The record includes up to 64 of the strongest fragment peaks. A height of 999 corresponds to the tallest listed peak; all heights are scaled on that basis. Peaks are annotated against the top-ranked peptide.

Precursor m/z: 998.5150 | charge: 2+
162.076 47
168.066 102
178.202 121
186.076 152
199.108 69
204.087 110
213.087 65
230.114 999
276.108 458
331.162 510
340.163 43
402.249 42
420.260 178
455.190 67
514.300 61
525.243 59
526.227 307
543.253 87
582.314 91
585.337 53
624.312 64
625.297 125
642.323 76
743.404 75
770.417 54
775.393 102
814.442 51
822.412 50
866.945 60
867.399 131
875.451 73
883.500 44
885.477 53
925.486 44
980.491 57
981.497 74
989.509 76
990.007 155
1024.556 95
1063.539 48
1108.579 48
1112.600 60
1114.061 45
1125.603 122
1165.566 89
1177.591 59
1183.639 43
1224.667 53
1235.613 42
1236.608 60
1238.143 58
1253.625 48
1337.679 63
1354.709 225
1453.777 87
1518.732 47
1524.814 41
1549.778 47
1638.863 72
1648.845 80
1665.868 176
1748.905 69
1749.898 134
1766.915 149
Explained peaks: y3 +TPN (331.162); y7 (743.404); y8 +A (814.442); y9 +A (885.477); y11 +LN (1112.600); y12 +A (1183.639); y14 +GN (1354.709); y15 +V (1453.777); y16 +A (1524.814); y17 +N (1638.863); b2 +QT (230.114); b5 +QNA (543.253); b6 +V (642.323); b13 (1253.625); b17 (1665.868); b18 +T (1766.915); y14-17 (1337.679); y19-18^2 (925.486); b2-17 (213.087); b3-18 (340.163); b4-17 (455.190); b5-18 (525.243); b5-17 (526.227); b6-18 (624.312); b6-17 (625.297); b9-17 (867.399); b12-17 (1165.566); b13-18 (1235.613); b13-17 (1236.608); b16-17 (1549.778); b16-17^2 (775.393); b17-17 (1648.845); b18-18 (1748.905); b18-17 (1749.898); b18-17^2 (875.451); parent-18^2 (989.509); parent-17^2 (990.007); internal TP (199.108)
What it could be: {"QTQNAVGNALNAAKNAVTPN": "very strong"}
Chemical formula: C82H138N28O30; Precursor error: +1.0 ppm; Cleavages seen: 12 of 19; Precursor neutral mass: 1995.015 Da

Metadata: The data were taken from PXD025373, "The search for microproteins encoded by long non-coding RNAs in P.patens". Species of origin: Physcomitrium patens. Peptidomic mass spectrometry of the moss Physcomitrella patens was used to validate translation of small open reading frames predicted in long non-coding RNAs. Endogenous peptide extraction as described previously; LC-MS/MS on a Q Exactive HF. Recorded for this sample: material: gametophore; extract: endogenous peptides. Measurement was carried out with no protease digestion. These are HCD spectra acquired on Q Exactive HF.